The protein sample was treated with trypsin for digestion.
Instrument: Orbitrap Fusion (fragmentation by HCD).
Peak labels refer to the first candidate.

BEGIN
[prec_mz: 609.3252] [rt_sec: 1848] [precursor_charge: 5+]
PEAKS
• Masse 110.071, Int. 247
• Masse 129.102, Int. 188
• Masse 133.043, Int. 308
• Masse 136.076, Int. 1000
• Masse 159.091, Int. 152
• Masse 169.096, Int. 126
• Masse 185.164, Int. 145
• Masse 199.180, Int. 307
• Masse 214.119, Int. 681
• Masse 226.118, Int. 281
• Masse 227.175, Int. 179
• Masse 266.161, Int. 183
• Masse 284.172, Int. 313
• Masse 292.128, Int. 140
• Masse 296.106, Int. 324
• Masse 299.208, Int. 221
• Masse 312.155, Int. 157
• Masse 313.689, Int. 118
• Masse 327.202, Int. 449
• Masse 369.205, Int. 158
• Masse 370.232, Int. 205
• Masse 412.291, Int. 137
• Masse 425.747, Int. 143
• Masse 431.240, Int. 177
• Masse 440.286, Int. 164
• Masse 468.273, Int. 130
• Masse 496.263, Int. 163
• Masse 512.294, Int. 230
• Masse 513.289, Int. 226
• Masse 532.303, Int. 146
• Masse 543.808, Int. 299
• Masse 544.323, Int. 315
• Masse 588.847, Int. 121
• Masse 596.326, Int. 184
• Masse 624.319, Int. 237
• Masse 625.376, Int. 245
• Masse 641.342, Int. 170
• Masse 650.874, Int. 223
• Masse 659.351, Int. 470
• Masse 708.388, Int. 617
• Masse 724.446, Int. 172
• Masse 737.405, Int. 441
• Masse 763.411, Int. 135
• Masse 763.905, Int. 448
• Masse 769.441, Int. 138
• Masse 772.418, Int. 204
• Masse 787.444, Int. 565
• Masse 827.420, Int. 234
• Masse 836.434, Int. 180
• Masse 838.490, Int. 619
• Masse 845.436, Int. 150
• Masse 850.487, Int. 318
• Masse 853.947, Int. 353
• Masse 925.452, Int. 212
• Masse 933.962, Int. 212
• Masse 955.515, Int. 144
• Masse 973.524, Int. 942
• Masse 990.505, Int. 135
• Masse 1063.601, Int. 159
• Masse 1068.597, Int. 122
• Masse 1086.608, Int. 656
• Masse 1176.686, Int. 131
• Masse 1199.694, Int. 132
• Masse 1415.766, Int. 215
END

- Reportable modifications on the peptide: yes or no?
  Yes (carbamidomethylation on C12).

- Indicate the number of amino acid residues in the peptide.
  Its length is 25 residues.

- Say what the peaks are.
  immonium H = 110.071, y1-H2O = 129.102, immonium C(cam) = 133.043, immonium Y = 136.076, immonium W = 159.091, internal-LI-CO = 199.180, b3 = 214.119, internal-PQ = 226.118, internal-LI = 227.175, y2-H2O = 266.161, y2 = 284.172, internal-YQ = 292.128, a4 = 299.208, b4 = 327.202, a5 = 412.291, y3 = 431.240, b5 = 440.286, b9++ = 468.273, internal-QRNP = 496.263, internal-IQRN = 512.294, b10++ = 532.303, y8++ = 543.808, y4 = 544.323, b11++ = 588.847, y5-H2O = 641.342, y10++ = 650.874, y5 = 659.351, y11++ = 708.388, b7 = 724.446, y12-H2O++ = 763.411, y12-NH3++ = 763.905, y6-H2O = 769.441, y12++ = 772.418, y6 = 787.444, b8 = 838.490, y13-NH3++ = 845.436, y13++ = 853.947, y14-NH3++ = 925.452, y14++ = 933.962, y7-H2O = 955.515, y7 = 973.524, y15++ = 990.505, b10 = 1063.601, y8-H2O = 1068.597, y8 = 1086.608, b11 = 1176.686, y9 = 1199.694, y11 = 1415.766

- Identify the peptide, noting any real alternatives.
  GGVLIQRNPQLC[Carbamidomethyl]YQDTILWKDIFHK [99%]